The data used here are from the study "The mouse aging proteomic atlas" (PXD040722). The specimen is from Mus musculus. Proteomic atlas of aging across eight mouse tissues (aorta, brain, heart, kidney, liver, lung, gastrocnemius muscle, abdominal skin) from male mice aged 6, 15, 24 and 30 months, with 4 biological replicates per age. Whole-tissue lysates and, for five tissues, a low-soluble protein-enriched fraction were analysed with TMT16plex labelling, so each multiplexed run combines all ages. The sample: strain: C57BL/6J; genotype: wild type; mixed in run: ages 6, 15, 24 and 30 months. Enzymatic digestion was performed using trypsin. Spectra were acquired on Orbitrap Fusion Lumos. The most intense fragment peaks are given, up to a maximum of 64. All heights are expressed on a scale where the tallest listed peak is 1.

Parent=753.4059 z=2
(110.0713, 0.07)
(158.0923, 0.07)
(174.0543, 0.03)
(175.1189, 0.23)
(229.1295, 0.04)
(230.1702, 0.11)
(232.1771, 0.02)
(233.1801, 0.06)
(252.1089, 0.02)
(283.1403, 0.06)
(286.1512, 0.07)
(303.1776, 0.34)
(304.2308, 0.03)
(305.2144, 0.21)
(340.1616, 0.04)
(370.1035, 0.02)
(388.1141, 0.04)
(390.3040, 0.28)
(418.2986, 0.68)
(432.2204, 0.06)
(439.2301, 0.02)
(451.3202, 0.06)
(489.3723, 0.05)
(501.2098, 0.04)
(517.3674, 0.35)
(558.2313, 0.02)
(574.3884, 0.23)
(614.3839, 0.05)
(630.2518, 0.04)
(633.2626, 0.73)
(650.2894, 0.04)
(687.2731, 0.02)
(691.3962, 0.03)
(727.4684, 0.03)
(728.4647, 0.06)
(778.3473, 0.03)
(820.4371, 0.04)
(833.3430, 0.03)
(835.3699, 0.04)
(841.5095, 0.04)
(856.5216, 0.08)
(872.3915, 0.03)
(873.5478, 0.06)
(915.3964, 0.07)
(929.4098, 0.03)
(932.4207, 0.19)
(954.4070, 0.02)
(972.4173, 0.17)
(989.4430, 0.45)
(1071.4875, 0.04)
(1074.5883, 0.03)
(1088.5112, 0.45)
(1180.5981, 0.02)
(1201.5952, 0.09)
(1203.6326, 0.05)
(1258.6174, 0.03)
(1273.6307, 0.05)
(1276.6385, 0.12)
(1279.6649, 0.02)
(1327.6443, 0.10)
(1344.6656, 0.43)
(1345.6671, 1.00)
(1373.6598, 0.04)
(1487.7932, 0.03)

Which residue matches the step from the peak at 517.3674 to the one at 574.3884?
Gap of 57.0210 observed, consistent with residue mass 57.0215 for glycine (G).

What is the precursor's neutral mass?
1504.797 Da. Working: subtract the proton mass 1.00728 from the m/z, then multiply by 2.

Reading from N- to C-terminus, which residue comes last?
Residue: arginine (R).

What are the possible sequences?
{"[TMTpro]-LVGPGQW[Dioxidation]EGAR": "90%"}

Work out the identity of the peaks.
158.0923 -> y1-NH3+, 175.1189 -> y1+, 229.1295 -> y2-NH3+, 283.1403 -> int PGQ, 286.1512 -> y3-NH3+, 303.1776 -> y3+, 305.2144 -> cleaved tag, 340.1616 -> int GPGQ, 390.3040 -> a1+, 418.2986 -> b1+, 432.2204 -> y4+, 489.3723 -> a2+, 501.2098 -> int PGQW[Dioxidation], 517.3674 -> b2+, 574.3884 -> b3+, 630.2518 -> int PGQW[Dioxidation]E, 633.2626 -> y5-NH3+, 650.2894 -> y5+, 687.2731 -> int PGQW[Dioxidation]EG, 728.4647 -> b5+, 778.3473 -> y6+, 835.3699 -> y7+, 856.5216 -> b6+, 915.3964 -> y8-NH3+, 932.4207 -> y8+, 972.4173 -> y9-NH3+, 989.4430 -> y9+, 1071.4875 -> y10-NH3+, 1074.5883 -> b7+, 1088.5112 -> y10+, 1203.6326 -> b8+

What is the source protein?
Dimethylaniline monooxygenase [N-oxide-forming] 2 (Fmo2, Q8K2I3), residues 475 to 485.

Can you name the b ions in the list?
b1, b2, b3, b5, b6, b7 and b8.

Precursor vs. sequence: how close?
Theory gives m/z 753.4052; the error is then +0.9 ppm.

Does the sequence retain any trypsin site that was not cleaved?
None.